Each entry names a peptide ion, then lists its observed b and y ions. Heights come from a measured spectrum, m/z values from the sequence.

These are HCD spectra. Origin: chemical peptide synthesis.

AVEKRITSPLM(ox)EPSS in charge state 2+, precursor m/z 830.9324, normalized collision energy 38
(106.050 3) = y1
(171.113 15) = b2
(193.082 39) = y2
(290.135 100) = y3
(300.155 3) = b3
(419.177 4) = y4
(428.250 1) = b4
(443.261 3) = b8^2+
(491.788 7) = b9^2+
(548.330 7) = b10^2+
(566.213 1) = y5
(584.352 14) = b5
(621.847 3) = b11^2+
(686.369 2) = b12^2+
(697.436 4) = b6
(734.895 1) = b13^2+
(776.349 2) = y7
(798.483 7) = b7
(885.515 10) = b8
(982.568 2) = b9
(1095.652 14) = b10
(1242.688 4) = b11
(1371.730 5) = b12

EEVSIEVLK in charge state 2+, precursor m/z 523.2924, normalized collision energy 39
(147.113 43) = y1
(259.092 38) = b2
(260.197 66) = y2
(301.200 1) = y5^2+
(358.161 1) = b3
(359.265 39) = y3
(488.308 48) = y4
(558.277 1) = b5
(601.392 27) = y5
(688.424 100) = y6
(787.492 25) = y7

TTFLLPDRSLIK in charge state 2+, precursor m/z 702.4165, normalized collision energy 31
(147.113 13) = y1
(203.103 10) = b2
(260.197 6) = y2
(350.171 25) = b3
(414.751 2) = y7^2+
(460.313 1) = y4
(463.255 21) = b4
(471.293 4) = y8^2+
(516.280 1) = b9^2+
(527.835 3) = y9^2+
(576.339 4) = b5
(601.369 16) = y10^2+
(616.414 8) = y5
(651.893 5) = y11^2+
(731.441 1) = y6
(828.494 100) = y7
(941.578 37) = y8
(944.520 1) = b8
(1031.552 3) = b9
(1054.662 18) = y9
(1144.636 11) = b10
(1201.730 12) = y10
(1257.720 10) = b11

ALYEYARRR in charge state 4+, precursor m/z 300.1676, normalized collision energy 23
(175.119 34) = y1
(185.128 7) = b2
(241.145 5) = y5^3+
(279.683 3) = y4^2+
(338.514 100) = y7^3+
(361.214 45) = y5^2+
(376.209 15) = y8^3+
(425.736 97) = y6^2+
(507.267 63) = y7^2+

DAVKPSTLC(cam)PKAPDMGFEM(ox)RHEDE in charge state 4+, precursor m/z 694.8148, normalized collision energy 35
(148.060 41) = y1
(187.071 100) = b2
(263.087 18) = y2
(286.140 55) = b3
(343.149 4) = y5^2+
(392.130 5) = y3
(414.235 9) = b4
(416.666 9) = y6^2+
(481.188 7) = y7^2+
(511.287 4) = b5
(529.189 13) = y4
(554.722 4) = y8^2+
(583.233 9) = y9^2+
(598.320 9) = b6
(599.318 3) = b11^2+
(602.259 5) = y15^3+
(634.837 12) = b12^2+
(648.753 27) = y10^2+
(685.290 17) = y5
(699.367 21) = b7
(740.877 20) = b14^2+
(754.793 31) = y12^2+
(788.342 40) = y20^3+
(790.311 23) = y13^2+
(806.397 4) = b15^2+
(812.451 19) = b8
(831.040 10) = y21^3+
(832.325 10) = y6
(834.908 5) = b16^2+
(854.359 11) = y14^2+
(902.885 29) = y15^2+
(961.368 10) = y7
(972.482 13) = b9
(982.900 7) = y16^2+
(1039.442 4) = y17^2+
(1133.482 4) = y19^2+
(1165.458 6) = y9
(1508.578 4) = y12

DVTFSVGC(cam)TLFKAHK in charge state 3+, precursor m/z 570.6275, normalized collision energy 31
(147.113 26) = y1
(215.103 50) = b2
(284.172 6) = y2
(316.150 17) = b3
(355.209 7) = y3
(483.304 8) = y4
(531.282 38) = y9^2+
(580.816 28) = y10^2+
(624.332 97) = y11^2+
(630.372 10) = y5
(697.866 50) = y12^2+
(748.390 100) = y13^2+
(844.504 8) = y7
(1061.556 17) = y9
(1247.656 7) = y11

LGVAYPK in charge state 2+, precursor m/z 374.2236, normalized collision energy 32
(147.113 9) = y1
(171.113 11) = b2
(244.166 100) = y2
(270.181 2) = b3
(341.218 1) = b4
(407.229 14) = y3
(478.266 12) = y4
(577.334 6) = y5
(634.356 30) = y6

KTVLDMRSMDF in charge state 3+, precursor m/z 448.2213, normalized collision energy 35
(166.086 100) = y1
(221.655 1) = b4^2+
(230.150 7) = b2
(279.168 1) = b5^2+
(281.113 13) = y2
(329.218 12) = b3
(422.739 4) = b7^2+
(442.302 4) = b4
(466.255 7) = b8^2+
(531.775 2) = b9^2+
(557.329 6) = b5
(589.289 13) = b10^2+
(655.287 2) = y5
(688.370 1) = b6
(786.327 1) = y6
(901.354 1) = y7
(931.503 1) = b8

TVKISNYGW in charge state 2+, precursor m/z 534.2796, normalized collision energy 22
(201.123 13) = b2
(205.097 100) = y1
(262.119 21) = y2
(425.182 5) = y3
(529.334 3) = b5
(539.225 2) = y4
(643.377 4) = b6
(739.341 4) = y6
(806.441 11) = b7
(863.462 23) = b8
(867.436 27) = y7

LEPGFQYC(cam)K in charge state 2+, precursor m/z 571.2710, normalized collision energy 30
(147.113 3) = y1
(243.134 16) = b2
(307.143 4) = y2
(450.208 100) = y7^2+
(470.207 6) = y3
(598.265 4) = y4
(745.334 6) = y5
(802.355 17) = y6
(899.408 44) = y7
(1028.451 1) = y8

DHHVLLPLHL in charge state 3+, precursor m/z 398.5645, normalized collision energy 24
(132.102 3) = y1
(195.580 1) = b3^2+
(240.152 30) = y4^2+
(245.114 8) = b4^2+
(253.093 5) = b2
(269.161 37) = y2
(296.694 7) = y5^2+
(301.656 40) = b5^2+
(353.237 1) = y6^2+
(358.198 28) = b6^2+
(382.245 7) = y3
(390.152 32) = b3
(402.771 1) = y7^2+
(406.724 13) = b7^2+
(463.266 3) = b8^2+
(471.300 2) = y8^2+
(479.298 100) = y4
(489.220 45) = b4
(531.796 2) = b9^2+
(539.830 1) = y9^2+
(592.382 26) = y5
(602.305 52) = b5
(705.466 4) = y6
(715.389 7) = b6
(804.534 1) = y7
(925.525 1) = b8

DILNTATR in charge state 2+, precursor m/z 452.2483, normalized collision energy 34
(175.119 18) = y1
(229.118 50) = b2
(276.167 7) = y2
(281.651 1) = y5^2+
(338.193 1) = y6^2+
(342.202 4) = b3
(347.204 14) = y3
(394.735 1) = y7^2+
(448.251 32) = y4
(456.245 1) = b4
(557.293 1) = b5
(562.294 82) = y5
(675.378 100) = y6

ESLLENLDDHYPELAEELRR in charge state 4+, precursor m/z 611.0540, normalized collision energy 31
(175.119 8) = y1
(217.082 11) = b2
(222.656 5) = y3^2+
(287.177 4) = y4^2+
(330.166 6) = b3
(331.220 1) = y2
(387.217 1) = y6^2+
(443.250 1) = b4
(443.759 7) = y7^2+
(471.581 2) = y11^3+
(509.923 10) = y12^3+
(548.266 16) = y13^3+
(556.807 27) = y9^2+
(585.960 28) = y14^3+
(623.974 70) = y15^3+
(638.338 16) = y10^2+
(666.989 100) = y16^3+
(702.389 4) = y5
(704.683 66) = y17^3+
(706.868 21) = y11^2+
(742.378 11) = y18^3+
(764.381 14) = y12^2+
(771.389 3) = y19^3+
(821.895 28) = y13^2+
(878.437 9) = y14^2+
(935.458 10) = y15^2+
(999.979 6) = y16^2+
(1056.521 2) = y17^2+